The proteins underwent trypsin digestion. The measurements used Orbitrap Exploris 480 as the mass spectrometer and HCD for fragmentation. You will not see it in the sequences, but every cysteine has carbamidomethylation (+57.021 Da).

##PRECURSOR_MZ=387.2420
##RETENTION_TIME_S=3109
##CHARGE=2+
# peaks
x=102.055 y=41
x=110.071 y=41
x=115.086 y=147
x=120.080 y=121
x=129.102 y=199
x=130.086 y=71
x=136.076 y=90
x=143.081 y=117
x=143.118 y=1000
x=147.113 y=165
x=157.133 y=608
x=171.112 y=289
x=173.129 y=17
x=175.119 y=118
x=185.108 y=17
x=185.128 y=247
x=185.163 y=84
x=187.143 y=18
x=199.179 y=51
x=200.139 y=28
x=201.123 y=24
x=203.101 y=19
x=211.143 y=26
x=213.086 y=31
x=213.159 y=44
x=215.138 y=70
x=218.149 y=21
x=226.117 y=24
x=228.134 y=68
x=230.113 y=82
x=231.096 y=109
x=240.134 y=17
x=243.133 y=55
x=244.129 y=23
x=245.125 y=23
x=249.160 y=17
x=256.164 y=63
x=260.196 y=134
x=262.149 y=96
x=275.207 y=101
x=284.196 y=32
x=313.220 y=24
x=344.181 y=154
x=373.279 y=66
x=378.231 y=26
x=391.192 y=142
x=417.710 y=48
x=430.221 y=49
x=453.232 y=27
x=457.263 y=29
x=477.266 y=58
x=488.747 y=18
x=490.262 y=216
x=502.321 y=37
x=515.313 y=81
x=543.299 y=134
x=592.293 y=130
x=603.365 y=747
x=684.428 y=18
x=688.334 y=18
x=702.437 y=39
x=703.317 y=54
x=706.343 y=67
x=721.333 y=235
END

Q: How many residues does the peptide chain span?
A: Peptide length = 7 residues.

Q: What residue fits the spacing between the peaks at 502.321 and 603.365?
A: Delta = 101.044; match: threonine (T) (residue mass 101.048).

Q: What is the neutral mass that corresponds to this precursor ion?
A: The value is 772.469 Da, the product of (m/z − 1.00728) and 2.

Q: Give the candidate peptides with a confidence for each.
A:
1. AVTEIIK	almost certain, 98%

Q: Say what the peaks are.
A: y1+ = 147.11; y2+ = 260.20; y3+ = 373.28; y4+ = 502.32; y5+ = 603.37; y6+ = 702.44; b2+ = 171.11; y1-H2O+ = 129.10; y1-NH3+ = 130.09; y6-H2O+ = 684.43; a2+ = 143.12; precursor-H2O++ = 378.23; internal-TEI = 344.18; internal-TEII = 457.26; imm. E = 102.06

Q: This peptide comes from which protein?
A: Lon protease (lon, Q1MIM5, Rhizobium johnstonii), residues 557 to 563 (not unique: other genes encoding it, 2).

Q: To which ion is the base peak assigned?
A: The peak at m/z 143.118 belongs to a2+, i.e. the first 2 residues (AV), charge 1+, minus CO.